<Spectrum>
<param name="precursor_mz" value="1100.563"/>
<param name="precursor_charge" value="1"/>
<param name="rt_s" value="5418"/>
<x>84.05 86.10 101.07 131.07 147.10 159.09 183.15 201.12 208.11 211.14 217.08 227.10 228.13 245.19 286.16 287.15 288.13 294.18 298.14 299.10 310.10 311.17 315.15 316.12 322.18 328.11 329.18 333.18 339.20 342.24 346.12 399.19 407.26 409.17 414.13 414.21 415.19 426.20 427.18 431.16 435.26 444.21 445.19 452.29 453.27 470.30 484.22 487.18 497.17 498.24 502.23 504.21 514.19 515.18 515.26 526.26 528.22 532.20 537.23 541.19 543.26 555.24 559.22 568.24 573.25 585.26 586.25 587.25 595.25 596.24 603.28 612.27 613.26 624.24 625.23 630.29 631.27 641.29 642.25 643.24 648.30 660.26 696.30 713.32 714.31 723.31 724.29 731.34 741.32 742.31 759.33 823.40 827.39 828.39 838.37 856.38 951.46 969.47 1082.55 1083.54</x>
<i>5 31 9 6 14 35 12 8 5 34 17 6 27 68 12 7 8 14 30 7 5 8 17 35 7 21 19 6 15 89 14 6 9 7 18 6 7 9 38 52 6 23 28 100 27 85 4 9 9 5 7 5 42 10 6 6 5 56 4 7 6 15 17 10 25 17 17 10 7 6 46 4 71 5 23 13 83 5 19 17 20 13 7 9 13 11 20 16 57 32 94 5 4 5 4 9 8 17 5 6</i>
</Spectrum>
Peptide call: WEDTVQPLL (confidence 0.99)
PTMs: none
Molecular formula: C51H77N11O16
Calculated monoisotopic mass: 1099.5550 Da
Observed mass: 1099.556 Da
Order not fixed by the main ion series: W1-D3
Ion assignments: imm. E-18 84.05; imm. L/I 86.10; imm. Q 101.07; imm. W 159.09; int(PL-28) 183.15; int(TV) 201.12; int(PL) 211.14; int(DT) 217.08; int(VQ) 228.13; y2 245.19; a2 288.13; int(TVQ-18) 311.17; int(EDT-18) 328.11; int(TVQ) 329.18; int(QPL) 339.20; y3 342.24; int(EDT) 346.12; b3 431.16; int(DTVQ) 444.21; int(EDTV) 445.19; y4-18 452.29; y4-17 453.27; y4 470.30; a4 504.21; b4-18 514.19; b4 532.20; a5 603.28; b5-18 613.26; b5 631.27; a6 731.34; b6-18 741.32; b6-17 742.31; b6 759.33; a7 828.39; b7-18 838.37; b7 856.38; b8-18 951.46; b8 969.47; p-18 1082.55; p-17 1083.54

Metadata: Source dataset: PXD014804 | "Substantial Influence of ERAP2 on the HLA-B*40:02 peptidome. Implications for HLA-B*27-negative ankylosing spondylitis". Sample species: Homo sapiens. Experimental condition: strain: HMy2.C1R transfected with HLA-B*40:02; material: B lymphoblastoid cells; extract: HLA class I-bound peptides (W6/32 immunoaffinity, acid elution). Protease treatment was omitted before the peptides were measured. Acquisition: HCD on Q Exactive.